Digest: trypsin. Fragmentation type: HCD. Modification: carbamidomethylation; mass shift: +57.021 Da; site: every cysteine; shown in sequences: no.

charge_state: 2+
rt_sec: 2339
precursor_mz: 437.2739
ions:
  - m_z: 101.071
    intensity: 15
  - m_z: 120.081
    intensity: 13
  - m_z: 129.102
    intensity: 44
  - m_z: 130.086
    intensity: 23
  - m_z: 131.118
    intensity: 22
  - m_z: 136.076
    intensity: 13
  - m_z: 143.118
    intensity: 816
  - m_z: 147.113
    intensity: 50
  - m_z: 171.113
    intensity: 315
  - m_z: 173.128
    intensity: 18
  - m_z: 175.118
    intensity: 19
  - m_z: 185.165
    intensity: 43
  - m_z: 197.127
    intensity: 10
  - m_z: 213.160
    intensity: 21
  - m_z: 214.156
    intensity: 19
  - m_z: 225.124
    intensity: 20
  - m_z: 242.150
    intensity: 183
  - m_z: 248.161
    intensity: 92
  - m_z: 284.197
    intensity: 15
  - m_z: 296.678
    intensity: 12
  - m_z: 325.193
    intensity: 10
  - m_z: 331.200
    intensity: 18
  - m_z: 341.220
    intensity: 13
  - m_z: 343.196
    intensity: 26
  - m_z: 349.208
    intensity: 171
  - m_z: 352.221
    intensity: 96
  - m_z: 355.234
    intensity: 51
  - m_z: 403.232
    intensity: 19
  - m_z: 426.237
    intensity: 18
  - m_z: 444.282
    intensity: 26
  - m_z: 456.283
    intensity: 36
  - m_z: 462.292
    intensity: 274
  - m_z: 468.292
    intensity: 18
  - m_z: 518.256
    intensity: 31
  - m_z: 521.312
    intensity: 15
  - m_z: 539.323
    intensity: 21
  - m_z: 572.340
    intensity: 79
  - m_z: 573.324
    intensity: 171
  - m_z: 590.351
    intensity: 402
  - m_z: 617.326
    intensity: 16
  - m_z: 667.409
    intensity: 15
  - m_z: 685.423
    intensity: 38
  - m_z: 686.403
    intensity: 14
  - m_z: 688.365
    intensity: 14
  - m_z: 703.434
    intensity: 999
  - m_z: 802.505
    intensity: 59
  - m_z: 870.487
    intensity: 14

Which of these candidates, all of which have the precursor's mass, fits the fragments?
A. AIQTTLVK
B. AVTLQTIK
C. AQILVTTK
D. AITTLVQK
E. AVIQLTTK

E

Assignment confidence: 99%
Identified fragments: 703.434 -> y6; 143.118 -> a2; 590.351 -> y5; 171.113 -> b2; 462.292 -> y4; 242.150 -> int. IQ; 573.324 -> y5-NH3; 349.208 -> y3; 352.221 -> y6++; 248.161 -> y2; 572.340 -> y5-H2O; 802.505 -> y7; 355.234 -> int. IQL; 147.113 -> y1; 129.102 -> y1-H2O; 185.165 -> int. VI-CO; 685.423 -> y6-H2O; 456.283 -> int. IQLT; 444.282 -> y4-H2O; 343.196 -> int. QLT; 130.086 -> y1-NH3; 213.160 -> int. VI; 214.156 -> int. IQ-CO; 331.200 -> y3-H2O; 284.197 -> b3; 101.071 -> imm Q; 686.403 -> y6-NH3; 341.220 -> int. VIQ